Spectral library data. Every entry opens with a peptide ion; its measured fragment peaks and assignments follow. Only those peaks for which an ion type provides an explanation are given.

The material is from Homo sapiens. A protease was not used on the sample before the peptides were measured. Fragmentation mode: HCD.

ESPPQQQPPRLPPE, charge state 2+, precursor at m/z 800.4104
245.113  0.05 y2+
323.171  0.06 internal-PPQ
342.168  0.14 y3+
451.228  0.07 internal-PPQQ
579.286  0.12 internal-PPQQQ
635.324  0.03 y11-NH3++
643.841  0.12 y11++
683.859  0.04 y12-NH3++
692.373  1.00 y12++
708.397  0.06 y6+
795.365  0.03 b7+
805.457  0.60 y7+
916.483  0.03 y8-NH3+
933.515  0.08 y8+
1061.565  0.08 y9+
1189.638  0.04 y10+
1230.653  0.04 a11+
1258.639  0.04 b11+
1286.684  0.17 y11+
Match probability: 99%